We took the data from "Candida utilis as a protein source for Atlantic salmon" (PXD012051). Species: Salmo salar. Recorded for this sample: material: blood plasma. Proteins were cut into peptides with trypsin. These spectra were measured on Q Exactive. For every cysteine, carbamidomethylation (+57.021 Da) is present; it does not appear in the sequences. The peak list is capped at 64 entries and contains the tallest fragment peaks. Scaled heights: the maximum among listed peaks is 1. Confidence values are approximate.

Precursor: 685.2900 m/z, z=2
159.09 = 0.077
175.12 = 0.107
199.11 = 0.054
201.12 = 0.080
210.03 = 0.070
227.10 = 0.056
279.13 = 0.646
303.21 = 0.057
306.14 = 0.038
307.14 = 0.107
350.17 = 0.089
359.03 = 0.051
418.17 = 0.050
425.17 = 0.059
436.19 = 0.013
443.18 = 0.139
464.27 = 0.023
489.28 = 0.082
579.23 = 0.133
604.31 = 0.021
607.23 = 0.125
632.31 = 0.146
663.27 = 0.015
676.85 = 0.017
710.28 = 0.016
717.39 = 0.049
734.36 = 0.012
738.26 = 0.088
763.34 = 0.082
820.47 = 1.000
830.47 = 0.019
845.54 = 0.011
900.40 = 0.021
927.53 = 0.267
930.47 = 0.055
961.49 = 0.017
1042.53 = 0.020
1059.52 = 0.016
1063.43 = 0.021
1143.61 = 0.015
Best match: N[Ammonia-loss]GEWHMPVECK [0.65]
Measured neutral mass: 1368.565 Da
Peak labels:
y5 632.31
a5 579.23
b5 607.23
y2 307.14
b6 738.26
y6 763.34
Imm-W 159.09
y3-H2O 418.17
b9 1063.43
y7 900.40
y3 436.19